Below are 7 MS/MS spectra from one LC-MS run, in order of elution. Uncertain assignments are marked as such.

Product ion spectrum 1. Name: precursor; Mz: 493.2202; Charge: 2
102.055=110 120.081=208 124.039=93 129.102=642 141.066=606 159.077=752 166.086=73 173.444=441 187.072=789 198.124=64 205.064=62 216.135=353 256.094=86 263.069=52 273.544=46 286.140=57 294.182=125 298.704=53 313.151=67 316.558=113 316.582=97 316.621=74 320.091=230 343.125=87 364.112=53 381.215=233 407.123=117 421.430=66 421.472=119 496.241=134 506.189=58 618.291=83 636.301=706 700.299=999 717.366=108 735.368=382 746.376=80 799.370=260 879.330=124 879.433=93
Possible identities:
1. GEVGM(ox)DSKF (0.99)
Matched intensity: 64% | From protein: Protein AHNAK2 (AHNAK2, Q8IVF2) | Species: Homo sapiens | Neutral mass: 984.426 Da
Peak annotations:
y6 700.299
b2 187.072
a2 159.077
y6-CH4SO 636.301
y7-CH4SO 735.368
int. SK 216.135
y7 799.370
y3 381.215
int. GM(ox)D 320.091
imm. F 120.081
y4 496.241
y2 294.182
int. GM(ox)DS 407.123
imm. E 102.055
y1 166.086
int. SK-H2O 198.124
int. GM(ox) 205.064
b3 286.140
int. M(ox)D 263.069

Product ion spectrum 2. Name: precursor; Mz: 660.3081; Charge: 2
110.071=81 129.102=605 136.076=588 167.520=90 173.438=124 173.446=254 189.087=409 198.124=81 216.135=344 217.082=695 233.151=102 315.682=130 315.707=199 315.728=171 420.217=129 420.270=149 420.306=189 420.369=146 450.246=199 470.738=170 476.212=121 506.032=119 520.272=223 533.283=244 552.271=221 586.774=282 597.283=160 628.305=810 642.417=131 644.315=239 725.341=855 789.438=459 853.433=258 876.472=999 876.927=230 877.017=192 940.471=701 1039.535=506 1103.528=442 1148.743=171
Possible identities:
1. SEYSKQM(ox)QRF (0.99)
Matched intensity: 65% | Neutral mass: 1318.602 Da
Peak annotations:
y7-CH4SO 876.472
y5 725.341
p-CH4SO++ 628.305
y7 940.471
b2 217.082
imm. Y 136.076
y8-CH4SO 1039.535
y6-CH4SO 789.438
y8 1103.528
a2 189.087
y6 853.433
y4-CH4SO 533.283
y8-CH4SO++ 520.272
y8++ 552.271
y3 450.246
y7++ 470.738
y4 597.283

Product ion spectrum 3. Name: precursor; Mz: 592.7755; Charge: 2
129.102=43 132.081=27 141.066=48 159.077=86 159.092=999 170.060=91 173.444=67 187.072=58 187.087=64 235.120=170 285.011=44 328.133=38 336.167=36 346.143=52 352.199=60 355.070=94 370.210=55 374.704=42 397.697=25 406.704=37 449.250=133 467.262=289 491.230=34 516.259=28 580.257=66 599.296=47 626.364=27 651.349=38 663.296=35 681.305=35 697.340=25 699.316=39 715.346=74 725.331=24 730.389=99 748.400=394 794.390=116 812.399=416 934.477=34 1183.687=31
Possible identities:
1. GEWPTM(ox)PHTI (0.99)
Matched intensity: 80% | From protein: Peroxisome biogenesis factor 2 (PEX2, P28328) | Species: Homo sapiens | Neutral mass: 1183.536 Da
Peak annotations:
imm. W 159.092
y7 812.399
y7-CH4SO 748.400
y4 467.262
int. PH 235.120
y4-H2O 449.250
y7-H2O 794.390
a2 159.077
y6 715.346
int. PTM(ox)PH 580.257
y3-H2O 352.199
b2 187.072
y3 370.210
int. PTM(ox) 346.143
y7-CH4SO++ 374.704
y6-CH4SO 651.349
int. PTM(ox)-H2O 328.133
y7++ 406.704
int. PHT 336.167
int. PTM(ox)PHT 681.305
y8-CH4SO 934.477
y7-H2O++ 397.697
y6-H2O 697.340

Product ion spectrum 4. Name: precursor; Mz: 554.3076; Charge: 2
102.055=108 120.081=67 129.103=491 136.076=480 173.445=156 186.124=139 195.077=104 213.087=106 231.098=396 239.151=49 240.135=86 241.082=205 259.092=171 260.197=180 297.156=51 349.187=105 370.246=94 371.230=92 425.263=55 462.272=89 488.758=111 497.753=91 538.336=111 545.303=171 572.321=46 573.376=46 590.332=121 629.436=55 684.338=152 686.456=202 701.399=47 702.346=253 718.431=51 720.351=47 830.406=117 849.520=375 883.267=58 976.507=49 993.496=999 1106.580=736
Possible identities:
1. EEYGKLQKI (0.99)
Matched intensity: 49% | From protein: COP9 signalosome complex subunit 2 (COPS2, P61201) | Species: Homo sapiens | Neutral mass: 1106.601 Da
Peak annotations:
imm. Y 136.076
a2 231.098
y7 849.520
b6-H2O 702.346
b2-H2O 241.082
y6 686.456
y2 260.197
p-H2O++ 545.303
b2 259.092
int. GK 186.124
b7-H2O 830.406
b8++ 488.758
a1 102.055
int. YGK 349.187
y3-H2O 370.246
y3-NH3 371.230
int. YGKL 462.272
y7++ 425.263
y5 629.436
b8 976.507
b6 720.351

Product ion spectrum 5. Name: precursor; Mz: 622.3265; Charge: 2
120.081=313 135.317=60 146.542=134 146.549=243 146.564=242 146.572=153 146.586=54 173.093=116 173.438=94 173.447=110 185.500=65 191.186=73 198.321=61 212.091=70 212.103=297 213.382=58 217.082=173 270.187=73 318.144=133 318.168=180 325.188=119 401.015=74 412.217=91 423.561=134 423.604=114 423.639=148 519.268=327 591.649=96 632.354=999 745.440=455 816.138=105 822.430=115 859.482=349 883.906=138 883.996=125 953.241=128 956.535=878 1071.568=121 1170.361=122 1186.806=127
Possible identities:
1. ATDPNILGRTW (0.99)
Matched intensity: 51% | From protein: DNA-dependent protein kinase catalytic subunit (PRKDC, P78527) | Species: Homo sapiens | Neutral mass: 1242.638 Da
Peak annotations:
y5 632.354
y8 956.535
y6 745.440
y7 859.482
y4 519.268
int. PN 212.103
int. TD 217.082
y9 1071.568
int. PNI 325.188
b2 173.093

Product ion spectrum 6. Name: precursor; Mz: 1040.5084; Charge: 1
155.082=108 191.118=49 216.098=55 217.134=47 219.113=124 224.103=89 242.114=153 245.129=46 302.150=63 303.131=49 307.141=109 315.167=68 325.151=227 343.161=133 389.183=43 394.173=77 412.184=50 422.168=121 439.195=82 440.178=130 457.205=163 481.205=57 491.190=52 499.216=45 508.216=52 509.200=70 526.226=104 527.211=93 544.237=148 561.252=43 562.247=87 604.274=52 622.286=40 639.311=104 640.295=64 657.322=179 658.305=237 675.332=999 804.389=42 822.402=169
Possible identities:
1. NSIVQDFFA (0.80)
2. anything else (0.20)
Neutral mass: 1039.501 Da
Peak annotations:
b6 657.322
y7-NH3 822.402
y2-H2O 219.113
b6-H2O 639.311
b3 315.167
b6-NH3 640.295
y4-H2O 481.205
y4 499.216
b7 804.389

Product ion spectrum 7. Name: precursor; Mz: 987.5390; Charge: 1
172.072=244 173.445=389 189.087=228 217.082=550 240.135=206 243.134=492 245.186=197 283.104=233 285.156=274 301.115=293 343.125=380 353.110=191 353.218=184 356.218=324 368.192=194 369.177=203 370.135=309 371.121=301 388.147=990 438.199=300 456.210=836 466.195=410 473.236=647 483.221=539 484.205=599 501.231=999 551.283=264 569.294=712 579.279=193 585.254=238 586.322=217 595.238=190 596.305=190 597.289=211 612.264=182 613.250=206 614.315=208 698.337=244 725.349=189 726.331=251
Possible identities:
1. SEGNILELL (0.99)
Matched intensity: 61% | From protein: Condensin complex subunit 3 (NCAPG, Q9BPX3) | Species: Homo sapiens | Neutral mass: 986.532 Da
Peak annotations:
b5 501.231
b4 388.147
a5 473.236
b5-NH3 484.205
b2 217.082
b5-H2O 483.221
int. LE 243.134
y3-H2O 356.218
b4-H2O 370.135
b4-NH3 371.121
int. EGN 301.115
int. GNI 285.156
b7-NH3 726.331
int. GN 172.072
int. EGN-H2O 283.104
a2 189.087
a6 586.322
b6-NH3 597.289
b6 614.315
y2 245.186
b6-H2O 596.305
b7-H2O 725.349

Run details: Taxon: Homo sapiens. HLA class I immunopeptidome of a patient-derived epithelioid mesothelioma cell line, explored to find candidate tumor antigens (cancer testis antigens, endogenous retrovirus-derived and modified peptides) for vaccines. HLA-I peptides were immunoprecipitated from one cell line and fractionated into 10 pooled RP-HPLC fractions, each analysed by LC-MS/MS. Cryomilled cells lysed in IGEPAL buffer; HLA-I complexes captured with W6/32 antibody, eluted with 10% acetic acid, RP-HPLC fractionated into 48 fractions concatenated to 10; nanoLC C18 Orbitrap Fusion DDA, HCD, no enzyme. Data were acquired on peptides that had not been treated with a protease. Acquisition instrument: Orbitrap Fusion.